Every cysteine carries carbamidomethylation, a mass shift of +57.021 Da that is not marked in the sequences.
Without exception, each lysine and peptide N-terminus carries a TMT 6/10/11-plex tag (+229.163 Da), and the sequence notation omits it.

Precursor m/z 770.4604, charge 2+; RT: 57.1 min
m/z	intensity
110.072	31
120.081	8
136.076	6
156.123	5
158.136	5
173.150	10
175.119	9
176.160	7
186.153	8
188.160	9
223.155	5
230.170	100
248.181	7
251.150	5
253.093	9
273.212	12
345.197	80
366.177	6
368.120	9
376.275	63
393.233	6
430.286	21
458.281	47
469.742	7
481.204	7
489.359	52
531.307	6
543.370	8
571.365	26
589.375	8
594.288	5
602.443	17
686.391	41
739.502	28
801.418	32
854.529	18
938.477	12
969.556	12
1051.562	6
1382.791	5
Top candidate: DLLN[+0.9840]N[+0.9840]HILK [very high, 99%]
Theoretical neutral mass: 1538.9074 Da
Intensity explained: 85%
Backbone bonds with an ion: 8 of 8
Protein match: Transforming growth factor-beta-induced protein ig-h3 (TGFBI, Q15582)
Position in protein: 305-313
Taxon: Homo sapiens
Neutral mass: 1538.906 Da
Assignments: Imm-H at 110.072; int. HI-CO at 223.155; tag ion at 230.170; int. HI at 251.150; int. N[+0.9840]H at 253.093; b1 at 345.197; int. N[+0.9840]HI at 366.177; int. N[+0.9840]N[+0.9840]H at 368.120; y1 at 376.275; a2 at 430.286; b2 at 458.281; b6^2+ at 469.742; int. LN[+0.9840]N[+0.9840]H at 481.204; y2 at 489.359; a3 at 543.370; b3 at 571.365; y3 at 602.443; b4 at 686.391; y4 at 739.502; b5 at 801.418; y5 at 854.529; b6 at 938.477; y6 at 969.556; b7 at 1051.562

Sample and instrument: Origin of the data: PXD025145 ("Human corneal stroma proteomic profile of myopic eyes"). Species sampled: Homo sapiens. The sample: run type: fraction series; material: corneal stroma tissue (surgical lenticule); clinical group: myopia; tmt channels: low myopia (3 pools) and high myopia (3 pools); fraction: fraction 5. Digestion of the proteins employed trypsin. MS2 spectra: HCD, acquired on Q Exactive.